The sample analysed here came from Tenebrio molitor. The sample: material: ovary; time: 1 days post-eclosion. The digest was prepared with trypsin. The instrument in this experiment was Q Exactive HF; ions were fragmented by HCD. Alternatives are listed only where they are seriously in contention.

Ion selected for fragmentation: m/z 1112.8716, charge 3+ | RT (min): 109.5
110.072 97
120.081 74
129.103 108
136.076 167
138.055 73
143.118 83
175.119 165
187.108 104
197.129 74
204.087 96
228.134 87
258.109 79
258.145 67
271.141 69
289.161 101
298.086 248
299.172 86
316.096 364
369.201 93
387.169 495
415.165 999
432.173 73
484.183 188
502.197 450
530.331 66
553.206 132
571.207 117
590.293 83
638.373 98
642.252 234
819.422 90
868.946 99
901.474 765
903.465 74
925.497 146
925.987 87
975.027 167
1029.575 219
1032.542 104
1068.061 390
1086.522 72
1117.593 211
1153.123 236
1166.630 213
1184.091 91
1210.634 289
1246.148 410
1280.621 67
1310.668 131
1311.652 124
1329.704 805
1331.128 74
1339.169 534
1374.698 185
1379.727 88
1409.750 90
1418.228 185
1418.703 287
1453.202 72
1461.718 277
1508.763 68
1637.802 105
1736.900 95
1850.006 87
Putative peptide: C(+39.99)TAVSSAGEADAVADVIVEENVHKPTLTAENR (prob. 0.70)
Observed mass: 3335.593 Da
Explained peaks: b4 (415.165) | y8 (901.474) | y25++ (1339.169) | a4 (387.169) | b5 (502.197) | y23++ (1246.148) | y19++ (1068.061) | b3 (316.096) | y22++ (1210.634) | y28++ (1461.718) | b3-H2O (298.086) | y21++ (1153.123) | b7-H2O (642.252) | y9 (1029.575) | y10 (1166.630) | y20++ (1117.593) | b5-H2O (484.183) | y26++ (1374.698) | y27++ (1418.228) | y17++ (975.027) | y1 (175.119) | y16++ (925.497) | y24++ (1310.668) | y14 (1637.802) | internal VS (187.108) | y18++ (1032.542) | y2 (289.161) | y15++ (868.946) | H immonium (110.072) | y15 (1736.900) | y14++ (819.422) | y12 (1379.727) | y16 (1850.006) | y5 (590.293) | internal AGE (258.109) | y28-NH3++ (1453.202) | y13 (1508.763) | internal AVS (258.145)